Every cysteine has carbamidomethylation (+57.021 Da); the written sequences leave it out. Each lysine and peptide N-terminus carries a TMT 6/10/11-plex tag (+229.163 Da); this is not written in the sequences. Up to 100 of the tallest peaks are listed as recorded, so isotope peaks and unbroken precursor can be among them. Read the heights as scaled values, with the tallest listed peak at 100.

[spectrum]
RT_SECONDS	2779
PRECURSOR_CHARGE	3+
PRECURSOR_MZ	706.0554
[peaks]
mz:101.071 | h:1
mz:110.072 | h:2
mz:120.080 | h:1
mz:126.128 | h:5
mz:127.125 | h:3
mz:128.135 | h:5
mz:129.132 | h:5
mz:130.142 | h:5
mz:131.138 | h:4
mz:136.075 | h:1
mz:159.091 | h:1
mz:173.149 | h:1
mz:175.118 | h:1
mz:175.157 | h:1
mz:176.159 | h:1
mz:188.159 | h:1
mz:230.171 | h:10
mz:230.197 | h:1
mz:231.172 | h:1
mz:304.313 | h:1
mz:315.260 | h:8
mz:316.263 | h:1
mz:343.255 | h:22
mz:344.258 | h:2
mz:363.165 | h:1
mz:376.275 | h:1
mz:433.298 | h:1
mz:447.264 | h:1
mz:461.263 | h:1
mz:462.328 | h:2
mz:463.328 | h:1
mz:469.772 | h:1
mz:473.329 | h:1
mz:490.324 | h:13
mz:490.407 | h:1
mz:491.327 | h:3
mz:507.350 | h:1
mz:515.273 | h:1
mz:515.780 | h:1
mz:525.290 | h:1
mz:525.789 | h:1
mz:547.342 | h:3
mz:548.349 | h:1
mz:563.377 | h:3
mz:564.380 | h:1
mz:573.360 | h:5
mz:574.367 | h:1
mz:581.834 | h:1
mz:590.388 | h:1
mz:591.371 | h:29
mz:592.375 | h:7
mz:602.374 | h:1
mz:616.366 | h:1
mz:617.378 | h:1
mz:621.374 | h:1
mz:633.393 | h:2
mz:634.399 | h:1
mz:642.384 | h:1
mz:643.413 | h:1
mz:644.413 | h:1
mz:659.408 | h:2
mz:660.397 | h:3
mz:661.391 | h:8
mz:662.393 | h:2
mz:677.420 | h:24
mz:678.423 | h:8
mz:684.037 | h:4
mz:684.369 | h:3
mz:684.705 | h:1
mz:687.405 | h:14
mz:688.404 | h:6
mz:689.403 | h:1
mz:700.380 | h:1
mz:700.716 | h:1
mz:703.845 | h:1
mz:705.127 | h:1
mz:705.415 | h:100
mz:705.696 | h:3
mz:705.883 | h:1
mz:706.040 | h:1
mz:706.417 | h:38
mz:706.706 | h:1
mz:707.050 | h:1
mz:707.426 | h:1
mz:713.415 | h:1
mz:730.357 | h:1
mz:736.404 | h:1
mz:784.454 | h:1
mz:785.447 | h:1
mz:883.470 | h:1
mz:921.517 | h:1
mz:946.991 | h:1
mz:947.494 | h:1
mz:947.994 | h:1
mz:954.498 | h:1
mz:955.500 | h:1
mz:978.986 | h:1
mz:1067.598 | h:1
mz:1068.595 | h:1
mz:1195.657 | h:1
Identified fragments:
343.255: b1+
230.171: whole tag
315.260: a1+
126.128: reporter ion
128.135: reporter ion
129.132: reporter ion
130.142: reporter ion
131.138: reporter ion
127.125: reporter ion
344.258: b1+ iso1
110.072: immonium H
525.290: b7++
784.454: b5+
954.498: y8+
316.263: a1+ iso1
1067.598: y9+
120.080: immonium F
621.374: y5+
231.172: whole tag iso1
175.118: y1+
1195.657: y10+
883.470: y7+
1068.595: y9+ iso1
713.415: b4+
736.404: y6+
525.789: b7++ iso1
461.263: b6++
581.834: b8++
447.264: int SVFL
700.380: prec-NH3+++
101.071: immonium Q
955.500: y8+ iso1
921.517: b6+
700.716: prec-NH3+++ iso1
Top candidate: LNQQAHQLAFDSVFLR (confidence 0.99)
Mods: only the fixed ones; Molecular formula: C93[13C]4H151N26[15N]O26; Monoisotopic mass: 2115.1428 Da; Mass error: +0.7 ppm; Explained intensity: 22%; Cleavages seen: 10 of 15; Organism: Rattus norvegicus; Measured neutral mass: 2115.144 Da; Residues the ladder does not order: N2-Q4, S12-L15

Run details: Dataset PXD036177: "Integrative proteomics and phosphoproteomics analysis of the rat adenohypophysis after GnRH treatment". The sample originates from Rattus norvegicus. The sample: material: adenohypophysis; multiplexed conditions: negative control and GnRH (gonadorelin) treated. For digestion, trypsin was used. MS2 spectra: HCD, acquired on Q Exactive HF.